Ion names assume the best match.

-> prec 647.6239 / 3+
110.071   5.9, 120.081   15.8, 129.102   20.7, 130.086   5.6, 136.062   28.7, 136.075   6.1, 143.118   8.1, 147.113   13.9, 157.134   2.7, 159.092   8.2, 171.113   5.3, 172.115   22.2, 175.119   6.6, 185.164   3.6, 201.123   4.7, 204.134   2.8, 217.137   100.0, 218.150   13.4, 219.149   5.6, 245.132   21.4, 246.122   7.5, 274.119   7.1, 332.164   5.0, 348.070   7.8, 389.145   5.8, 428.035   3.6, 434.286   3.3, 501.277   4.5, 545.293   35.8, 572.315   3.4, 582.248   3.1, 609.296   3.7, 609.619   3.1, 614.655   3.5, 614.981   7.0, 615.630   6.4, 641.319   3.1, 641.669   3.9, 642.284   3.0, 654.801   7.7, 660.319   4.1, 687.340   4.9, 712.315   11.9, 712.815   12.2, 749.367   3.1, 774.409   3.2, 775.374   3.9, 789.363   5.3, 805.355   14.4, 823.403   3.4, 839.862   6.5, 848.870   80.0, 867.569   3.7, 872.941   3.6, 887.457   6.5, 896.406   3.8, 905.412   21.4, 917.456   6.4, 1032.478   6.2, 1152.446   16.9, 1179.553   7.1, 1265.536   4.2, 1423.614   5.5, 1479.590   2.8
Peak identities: 147.113 (y1+) | 218.150 (y2+) | 545.293 (y5+) | 660.319 (y6+) | 789.363 (y7+) | 917.456 (y8+) | 1032.478 (y9+) | 1179.553 (y10+) | 654.801 (y11++) | 1423.614 (y12+) | 712.315 (y12++) | 805.355 (y13++) | 848.870 (y14++) | 905.412 (y15++) | 245.132 (b2+) | 332.164 (b3+) | 129.102 (y1-H2O+) | 130.086 (y1-NH3+) | 201.123 (y2-NH3+) | 839.862 (y14-H2O++) | 896.406 (y15-H2O++) | 217.137 (a2+) | 246.122 (internal-SW-CO) | 274.119 (internal-SW) | 389.145 (internal-SWD) | 120.081 (imm F) | 159.092 (imm W) | 712.815 (y12++ M+1)
Assignment: MLSWDEFDKEDPTEAK
Match confidence: confident, 99%
Competing matches: n/a
Calculated monoisotopic mass: 1939.8510 Da; Precursor mass error: -0.6 ppm; Share of listed intensity explained: 68%; Backbone bonds with an ion: 13 of 15; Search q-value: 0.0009; Organism: Pseudomonas aeruginosa

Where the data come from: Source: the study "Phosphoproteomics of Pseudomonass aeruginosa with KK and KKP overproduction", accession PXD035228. The specimen is from Pseudomonas aeruginosa PAO1. The sample: strain: PAO1; genotype: overexpression of pfkA-pfkB-pfpC (KKP) from pHERD20T; treatment: L-arabinose induction; medium: LB with ampicillin. Protease used: trypsin. Instrument: Q Exactive HF (fragmentation by HCD).